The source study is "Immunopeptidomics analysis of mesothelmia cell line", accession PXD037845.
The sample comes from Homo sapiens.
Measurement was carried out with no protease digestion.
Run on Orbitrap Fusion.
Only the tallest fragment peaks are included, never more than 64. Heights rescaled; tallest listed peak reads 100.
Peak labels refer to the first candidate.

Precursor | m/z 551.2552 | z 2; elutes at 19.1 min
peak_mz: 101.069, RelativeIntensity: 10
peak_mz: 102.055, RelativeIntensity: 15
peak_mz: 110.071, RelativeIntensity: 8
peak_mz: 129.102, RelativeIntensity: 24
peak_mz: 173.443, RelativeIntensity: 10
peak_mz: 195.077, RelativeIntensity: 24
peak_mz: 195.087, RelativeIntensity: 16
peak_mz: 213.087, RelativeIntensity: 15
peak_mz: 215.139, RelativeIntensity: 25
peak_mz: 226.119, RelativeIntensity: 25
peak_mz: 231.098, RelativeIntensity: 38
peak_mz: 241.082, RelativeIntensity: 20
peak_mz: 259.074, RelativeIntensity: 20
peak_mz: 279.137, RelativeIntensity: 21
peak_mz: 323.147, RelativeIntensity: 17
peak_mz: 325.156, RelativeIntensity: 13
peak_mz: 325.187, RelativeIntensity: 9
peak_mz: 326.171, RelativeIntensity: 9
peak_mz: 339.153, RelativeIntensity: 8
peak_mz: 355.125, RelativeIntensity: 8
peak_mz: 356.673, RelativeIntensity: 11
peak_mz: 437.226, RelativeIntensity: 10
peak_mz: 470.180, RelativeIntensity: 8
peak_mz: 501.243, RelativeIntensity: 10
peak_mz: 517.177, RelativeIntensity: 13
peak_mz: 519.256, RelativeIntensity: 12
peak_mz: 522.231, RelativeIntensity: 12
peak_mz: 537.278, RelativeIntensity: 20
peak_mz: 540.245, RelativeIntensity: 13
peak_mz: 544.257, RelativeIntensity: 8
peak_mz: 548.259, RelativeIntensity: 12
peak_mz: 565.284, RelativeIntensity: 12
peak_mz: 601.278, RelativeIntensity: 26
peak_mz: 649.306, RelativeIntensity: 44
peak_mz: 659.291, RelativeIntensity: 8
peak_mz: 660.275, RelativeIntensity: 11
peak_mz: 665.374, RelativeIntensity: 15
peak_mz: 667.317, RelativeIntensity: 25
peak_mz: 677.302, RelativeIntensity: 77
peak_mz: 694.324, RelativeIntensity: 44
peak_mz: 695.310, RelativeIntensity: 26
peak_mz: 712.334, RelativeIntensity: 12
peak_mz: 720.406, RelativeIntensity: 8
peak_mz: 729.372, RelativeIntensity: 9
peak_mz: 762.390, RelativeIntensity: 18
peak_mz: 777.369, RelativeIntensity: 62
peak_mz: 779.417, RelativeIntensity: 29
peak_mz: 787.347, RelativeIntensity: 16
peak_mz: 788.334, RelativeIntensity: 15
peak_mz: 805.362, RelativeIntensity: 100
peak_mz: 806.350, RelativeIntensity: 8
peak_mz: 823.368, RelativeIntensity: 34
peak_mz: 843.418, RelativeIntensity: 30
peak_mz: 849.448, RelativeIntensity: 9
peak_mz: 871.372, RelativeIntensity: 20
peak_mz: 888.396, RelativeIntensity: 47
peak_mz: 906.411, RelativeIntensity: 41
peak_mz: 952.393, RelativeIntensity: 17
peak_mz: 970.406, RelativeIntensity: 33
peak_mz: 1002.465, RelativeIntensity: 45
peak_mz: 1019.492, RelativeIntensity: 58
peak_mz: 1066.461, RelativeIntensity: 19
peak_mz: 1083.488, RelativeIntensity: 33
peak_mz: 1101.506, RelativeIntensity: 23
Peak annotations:
  279.137 y2 +M(ox)L
  544.257 y4 +HQ
  601.278 y5 +G
  729.372 y6 +K
  843.418 y7 +N
  695.310 b6
  823.368 b7 +Q
  970.406 b8 +M(ox)
  215.139 y2-64
  537.278 y5-64
  665.374 y6-64
  356.673 y6-17^2
  779.417 y7-64
  241.082 b2-18
  355.125 b3-18
  540.245 b5-18
  677.302 b6-18
  339.153 b6-18^2
  805.362 b7-18
  806.350 b7-17
  906.411 b8-64
  952.393 b8-18
  102.055 a1
  231.098 a2
  667.317 a6
  519.256 prec-64^2
  1101.506 prec
  323.147 int GHQ
  437.226 int NKGH
  470.180 int GHQM(ox)
  110.071 immonium H
Possible sequences:
1) EENKGHQM(ox)L | 0.99
Molecular formula: C44H72N14O17S; Error: +3.4 ppm; Bonds covered: 7 of 8; Organism: Homo sapiens